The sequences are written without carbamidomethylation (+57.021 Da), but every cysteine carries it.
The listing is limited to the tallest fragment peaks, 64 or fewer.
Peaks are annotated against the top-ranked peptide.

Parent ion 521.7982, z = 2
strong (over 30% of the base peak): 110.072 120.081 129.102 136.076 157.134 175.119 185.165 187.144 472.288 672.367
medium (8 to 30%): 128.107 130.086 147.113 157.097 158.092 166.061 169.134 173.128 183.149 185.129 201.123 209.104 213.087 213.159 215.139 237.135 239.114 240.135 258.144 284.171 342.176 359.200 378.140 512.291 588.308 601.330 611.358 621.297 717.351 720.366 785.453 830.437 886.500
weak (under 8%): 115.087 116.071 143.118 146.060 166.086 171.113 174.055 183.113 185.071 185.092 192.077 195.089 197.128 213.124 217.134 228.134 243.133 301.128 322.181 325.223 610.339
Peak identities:
- y1, 175.119
- y3, 359.200
- y4, 472.288
- y5, 601.330
- y6, 672.367
- y7, 785.453
- y8, 886.500
- b2, 157.097
- b3, 258.144
- y1-NH3, 158.092
- y3-NH3, 342.176
- b3-H2O, 240.135
- a2, 129.102
Call: GVTIAELPSR (0.99)
Molecular formula: C45H79N13O15; Calculated mass: 1041.5819 Da; Matched intensity: 35%; Bonds covered: 7 of 9; Precursor neutral mass: 1041.582 Da; Order not shown by the fragments: G1-V2, P8-S9

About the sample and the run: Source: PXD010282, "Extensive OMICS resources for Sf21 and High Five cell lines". Organisms in this study: Spodoptera frugiperda and Trichoplusia ni. Sample conditions: strain: Sf21; material: cells; extract: tryptic peptides, high pH reversed-phase prefractionated; method: MaxQuant Andromeda peak list, HCD FTMS. Digestion protease: trypsin. Fragment peaks have been charge-reduced to 1+ wherever their charge could be determined.